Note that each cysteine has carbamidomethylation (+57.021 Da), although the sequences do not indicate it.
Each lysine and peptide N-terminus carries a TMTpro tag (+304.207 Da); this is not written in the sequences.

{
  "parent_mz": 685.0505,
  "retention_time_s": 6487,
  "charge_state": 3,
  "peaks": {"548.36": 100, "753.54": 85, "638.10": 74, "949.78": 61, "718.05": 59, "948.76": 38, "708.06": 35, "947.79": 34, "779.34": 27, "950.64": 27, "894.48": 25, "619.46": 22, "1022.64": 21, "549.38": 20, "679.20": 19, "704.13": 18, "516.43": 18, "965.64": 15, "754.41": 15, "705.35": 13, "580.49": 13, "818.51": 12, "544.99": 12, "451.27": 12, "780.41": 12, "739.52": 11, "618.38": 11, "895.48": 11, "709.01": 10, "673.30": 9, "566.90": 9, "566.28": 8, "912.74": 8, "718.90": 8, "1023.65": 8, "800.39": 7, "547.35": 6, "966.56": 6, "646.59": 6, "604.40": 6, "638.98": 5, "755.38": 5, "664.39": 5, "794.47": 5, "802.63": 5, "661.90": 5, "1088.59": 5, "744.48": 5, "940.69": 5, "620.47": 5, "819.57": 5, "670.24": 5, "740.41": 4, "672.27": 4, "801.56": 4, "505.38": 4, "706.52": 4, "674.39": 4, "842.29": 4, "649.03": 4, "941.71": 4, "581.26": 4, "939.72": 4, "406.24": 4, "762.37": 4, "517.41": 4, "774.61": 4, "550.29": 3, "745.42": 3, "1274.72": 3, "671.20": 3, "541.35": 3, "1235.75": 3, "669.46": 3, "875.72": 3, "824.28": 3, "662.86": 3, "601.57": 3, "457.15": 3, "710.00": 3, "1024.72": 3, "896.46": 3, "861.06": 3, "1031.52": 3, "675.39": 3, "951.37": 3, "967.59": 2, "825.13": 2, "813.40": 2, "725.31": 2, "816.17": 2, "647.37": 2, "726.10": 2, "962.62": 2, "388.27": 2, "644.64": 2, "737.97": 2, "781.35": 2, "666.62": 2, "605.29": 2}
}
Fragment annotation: 451.27 y1, 548.36 y2, 619.46 y3, 779.34 y4, 894.48 y5, 1031.52 y6, 516.43 y6++, 1088.59 y7, 544.99 y7++, 618.38 y8++, 406.24 b1, 505.38 b2, 604.40 b3, 818.51 b5, 965.64 b6, 1022.64 b7, 580.49 b8++, 1274.72 b9, 638.10 b9++, 718.05 b10++, 753.54 b11++, 762.37 y4-NH3, 679.20 precursor-H2O+++, 549.38 y2 13C, 605.29 b3 13C, 620.47 y3 13C, 780.41 y4 13C, 819.57 b5 13C, 895.48 y5 13C, 966.56 b6 13C, 1023.65 b7 13C
Best hit: TVVTIFGHDCAPK
Reliability: firm, 99%
Mods: only the fixed ones
Molecular formula: C80[13C]14H151N19[15N]4O25S
Monoisotopic mass: 2052.1323 Da
Precursor error: -1.3 ppm
Share of listed intensity explained: 56%
Cleavages seen: 11 of 12
From protein: SH3 domain-binding protein 4 (SH3BP4, Q9P0V3)
Location: 490-502
Species: Homo sapiens
Order not fixed by the main ion series: T4-I5

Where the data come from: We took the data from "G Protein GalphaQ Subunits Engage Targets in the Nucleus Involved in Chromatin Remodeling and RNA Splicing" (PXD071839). The sample originates from Homo sapiens. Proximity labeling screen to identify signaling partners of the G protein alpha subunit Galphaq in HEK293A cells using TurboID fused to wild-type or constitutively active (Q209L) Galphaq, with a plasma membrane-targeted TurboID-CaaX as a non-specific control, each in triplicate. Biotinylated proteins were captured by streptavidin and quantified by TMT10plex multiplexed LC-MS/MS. Recorded for this sample: strain: HEK293A; material: cells; extract: streptavidin pulldown of biotinylated proteins; multiplexed conditions: Galphaq(Q209L)-TurboID, Galphaq(wild type)-TurboID, TurboID-CaaX control. The protease here was trypsin. The mass spectrometer used was Orbitrap Fusion, with CID as the fragmentation method. The fragment scans are low resolution (about ±0.5 m/z).